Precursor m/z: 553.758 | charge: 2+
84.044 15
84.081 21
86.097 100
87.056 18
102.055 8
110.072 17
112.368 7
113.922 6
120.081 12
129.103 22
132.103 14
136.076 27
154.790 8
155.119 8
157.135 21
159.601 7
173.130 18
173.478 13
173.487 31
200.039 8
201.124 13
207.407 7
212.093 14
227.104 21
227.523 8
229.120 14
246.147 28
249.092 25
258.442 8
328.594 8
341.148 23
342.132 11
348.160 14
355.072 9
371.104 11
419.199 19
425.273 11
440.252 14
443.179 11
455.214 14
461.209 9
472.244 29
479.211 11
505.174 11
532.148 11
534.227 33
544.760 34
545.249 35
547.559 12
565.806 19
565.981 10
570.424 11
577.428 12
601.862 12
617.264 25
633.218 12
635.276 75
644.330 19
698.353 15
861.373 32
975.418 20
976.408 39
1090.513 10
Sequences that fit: {"TM(ox)VADTPENL": 0.99}
PTMs: oxidation on M2; Chemical formula: C45H75N11O19S; Monoisotopic mass: 1105.4961 Da; Bond coverage: 7 of 9; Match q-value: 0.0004; Protein match: LIM and SH3 domain protein 1 (LASP1, Q14847); Location: 63-72; Organism: Homo sapiens
Matched peaks: y1 = 132.103 | y2 = 246.147 | y4 = 472.244 | b2 = 249.092 | b3 = 348.160 | b4 = 419.199 | b5 = 534.227 | b6 = 635.276 | b8 = 861.373 | b9 = 975.418 | y2-NH3 = 229.120 | y4-NH3 = 455.214 | b6-H2O = 617.264 | prec-NH3²⁺ = 545.249 | int PE = 227.104 | int PEN = 341.148 | int DTPE = 443.179 | imm E-H2O = 84.044 | imm L/I = 86.097 | imm N = 87.056 | imm E = 102.055

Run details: The sample was taken from Homo sapiens. Conditions of this sample: run type: fraction series; strain: SK-N-MC expressing HLA-A*02:01; material: cells; health: Ewing sarcoma; treatment: untreated; extract: HLA class I peptides (bb7.2 immunoprecipitation); fraction: 6. Protease: none. Analysis was carried out on Orbitrap Fusion.